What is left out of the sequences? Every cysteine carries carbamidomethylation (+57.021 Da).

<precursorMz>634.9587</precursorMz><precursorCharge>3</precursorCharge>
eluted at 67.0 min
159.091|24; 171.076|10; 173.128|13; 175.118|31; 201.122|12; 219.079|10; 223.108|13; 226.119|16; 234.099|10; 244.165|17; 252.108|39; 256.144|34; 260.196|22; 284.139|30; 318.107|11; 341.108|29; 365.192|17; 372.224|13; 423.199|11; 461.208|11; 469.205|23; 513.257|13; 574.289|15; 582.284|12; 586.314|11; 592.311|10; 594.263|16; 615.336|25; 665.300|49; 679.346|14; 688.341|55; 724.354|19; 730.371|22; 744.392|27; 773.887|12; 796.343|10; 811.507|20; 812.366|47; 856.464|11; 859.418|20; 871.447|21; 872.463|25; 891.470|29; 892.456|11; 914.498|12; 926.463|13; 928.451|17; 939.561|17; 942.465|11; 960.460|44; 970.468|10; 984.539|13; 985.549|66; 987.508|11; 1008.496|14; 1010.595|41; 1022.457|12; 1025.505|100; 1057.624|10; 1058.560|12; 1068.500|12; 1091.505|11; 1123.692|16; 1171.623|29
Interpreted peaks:
b3-H2O 234.099
b3 252.108
b4 365.192
b6 594.263
y5 615.336
b7 665.300
y6 730.371
b8 812.366
y7 859.418
y8 960.460
y9 1091.505
Likeliest peptide: GGHINDAFMTEDERLTP (almost certain, 99%)
Modified residues: none
Elemental formula: C80H123N23O29S
Precursor mass error: -1.8 ppm
Bond coverage: 9 of 16
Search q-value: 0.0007
Source protein: Collectrin (CLTRN, Q9HBJ8)
Residues: 205-221
Taxon: Homo sapiens
Measured neutral mass: 1901.854 Da

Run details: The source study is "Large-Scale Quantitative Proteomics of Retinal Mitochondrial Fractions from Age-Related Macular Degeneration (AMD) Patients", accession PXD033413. Origin (species): Homo sapiens. The sample: material: retinal pigment epithelium, organelle-enriched fraction; clinical group: no AMD (Minnesota Grading System stage 1). Peptides were generated by digestion with trypsin. Acquired on Orbitrap Fusion Lumos.